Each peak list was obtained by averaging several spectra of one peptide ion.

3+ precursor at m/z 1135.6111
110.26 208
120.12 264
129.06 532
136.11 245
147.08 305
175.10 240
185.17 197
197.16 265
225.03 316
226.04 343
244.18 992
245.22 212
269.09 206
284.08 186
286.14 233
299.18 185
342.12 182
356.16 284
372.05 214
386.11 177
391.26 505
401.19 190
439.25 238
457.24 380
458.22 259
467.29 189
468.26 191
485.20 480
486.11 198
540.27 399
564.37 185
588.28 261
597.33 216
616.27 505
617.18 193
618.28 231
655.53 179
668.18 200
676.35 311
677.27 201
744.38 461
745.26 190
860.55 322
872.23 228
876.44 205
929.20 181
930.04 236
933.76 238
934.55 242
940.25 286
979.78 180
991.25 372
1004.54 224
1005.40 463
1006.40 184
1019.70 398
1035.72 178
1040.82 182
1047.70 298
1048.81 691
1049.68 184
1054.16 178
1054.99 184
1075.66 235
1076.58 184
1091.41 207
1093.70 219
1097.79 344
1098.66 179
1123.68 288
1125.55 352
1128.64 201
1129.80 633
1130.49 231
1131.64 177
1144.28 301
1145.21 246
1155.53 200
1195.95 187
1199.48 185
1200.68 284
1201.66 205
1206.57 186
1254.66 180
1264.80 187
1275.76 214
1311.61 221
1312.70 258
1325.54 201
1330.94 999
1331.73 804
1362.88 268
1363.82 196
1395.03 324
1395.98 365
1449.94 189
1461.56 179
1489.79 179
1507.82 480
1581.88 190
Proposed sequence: IFSHMKPNSILGLSHGFLLGHLQ[+0.9840]SLGLDFPK, very likely
Formula: C159H246N40O41S | Calculated mass: 3403.8115 Da | Explained intensity: 42%
Peaks accounted for:
| m/z | ion |
|---|---|
| 1330.94 | y25++ |
| 244.18 | y2+ |
| 1129.80 | parent-H2O+++ |
| 129.06 | y1-H2O+ |
| 391.26 | y3+ |
| 616.27 | b5+ |
| 485.20 | b4+ |
| 1507.82 | b28++ or b14-H2O+ |
| 1005.40 | y9+ |
| 744.38 | b6+ |
| 457.24 | a4+ |
| 1125.55 | y21++ |
| 226.04 | y2-H2O+ |
| 1395.03 | y26++ |
| 860.55 | b16++ |
| 676.35 | y6+ |
| 147.08 | y1+ |
| 1144.28 | b21++ |
| 1200.68 | b22++ |
| 120.12 | imm F |
| 588.28 | a5+ |
| 1312.70 | y12+ |
| 1075.66 | b20++ |
| 872.23 | y16++ |
| 876.44 | y8+ |
| 1155.53 | b10+ |
| 486.11 | b4+ 13C |
| 617.18 | b5+ 13C |
| 745.26 | b6+ 13C |
| 467.29 | b4-H2O+ |
| 1006.40 | y9+ 13C |
| 1040.82 | y19++ |

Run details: Species of origin: Zea mays. The data were collected using HCD fragmentation. Expect fragment mass errors of up to 0.5 m/z.